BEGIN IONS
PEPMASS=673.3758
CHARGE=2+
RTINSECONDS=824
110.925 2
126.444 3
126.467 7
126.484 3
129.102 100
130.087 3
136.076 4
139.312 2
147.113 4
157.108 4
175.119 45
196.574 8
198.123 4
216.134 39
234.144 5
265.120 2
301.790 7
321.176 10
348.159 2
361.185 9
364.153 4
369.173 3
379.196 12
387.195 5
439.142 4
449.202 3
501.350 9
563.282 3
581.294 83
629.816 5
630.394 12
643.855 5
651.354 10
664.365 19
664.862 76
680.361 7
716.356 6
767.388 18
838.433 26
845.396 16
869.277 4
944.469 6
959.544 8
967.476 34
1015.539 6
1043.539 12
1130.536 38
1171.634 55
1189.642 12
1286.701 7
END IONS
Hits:
  RTESIEEVVKR	0.99
Elemental formula: C56H100N18O20
Error: +0.7 ppm
Share of listed intensity explained: 38%
Backbone bonds with an ion: 7 of 10
Fragment matches: 157.11 y1-H2O; 175.12 y1; 387.20 b3; 501.35 y4; 630.39 y5; 664.37 precursor-H2O++; 664.86 precursor-NH3++; 716.36 b6; 845.40 b7; 944.47 b8; 959.54 y8; 1015.54 a9; 1043.54 b9; 1171.63 b10; 1189.64 y10

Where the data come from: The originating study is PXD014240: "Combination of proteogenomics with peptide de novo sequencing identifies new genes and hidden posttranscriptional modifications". Taxon: Sordaria macrospora. Recorded for this sample: strain: R19027 (wild type); genotype: wild type; genome: PRJNA391581; material: mycelium; time: 7 days; medium: BMM liquid medium; method: trypsin digestion, pH 8. Proteins were digested with trypsin.